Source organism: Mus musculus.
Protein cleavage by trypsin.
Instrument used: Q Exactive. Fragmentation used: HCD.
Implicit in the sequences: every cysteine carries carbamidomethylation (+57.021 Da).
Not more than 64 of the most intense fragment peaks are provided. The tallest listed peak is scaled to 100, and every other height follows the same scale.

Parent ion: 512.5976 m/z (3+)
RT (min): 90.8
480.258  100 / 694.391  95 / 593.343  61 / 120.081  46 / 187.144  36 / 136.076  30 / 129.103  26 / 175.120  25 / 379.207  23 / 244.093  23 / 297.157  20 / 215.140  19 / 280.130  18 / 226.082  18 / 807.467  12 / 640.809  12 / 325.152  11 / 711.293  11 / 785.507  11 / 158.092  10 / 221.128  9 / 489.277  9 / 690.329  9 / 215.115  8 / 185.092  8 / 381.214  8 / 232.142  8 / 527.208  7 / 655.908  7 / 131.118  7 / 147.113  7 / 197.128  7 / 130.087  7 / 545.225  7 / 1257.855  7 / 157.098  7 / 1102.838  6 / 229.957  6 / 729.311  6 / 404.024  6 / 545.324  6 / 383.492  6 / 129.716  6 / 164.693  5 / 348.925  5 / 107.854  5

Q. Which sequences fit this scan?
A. ENVSDPSLTITFGR
Confidence in the match: 99%

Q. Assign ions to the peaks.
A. [(120.081, "Imm-F"), (157.098, "internal PS-CO"), (158.092, "y1-NH3"), (175.120, "y1"), (185.092, "internal PS"), (187.144, "internal LT-CO"), (197.128, "internal LT-H2O"), (215.115, "y2-NH3"), (215.140, "internal LT"), (226.082, "b2-H2O"), (232.142, "y2"), (244.093, "b2"), (325.152, "b3-H2O"), (379.207, "y3"), (480.258, "y4"), (527.208, "b5-H2O"), (545.225, "b5"), (593.343, "y5"), (694.391, "y6"), (711.293, "b7-H2O"), (729.311, "b7"), (807.467, "y7")]

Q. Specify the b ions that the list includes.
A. b2, b5 and b7.

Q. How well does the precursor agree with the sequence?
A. The error is +5.4 ppm, given a calculated m/z of 512.5949.

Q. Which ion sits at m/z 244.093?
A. Peak m/z 244.093 -> b2: the first 2 residues (EN), charge 1+.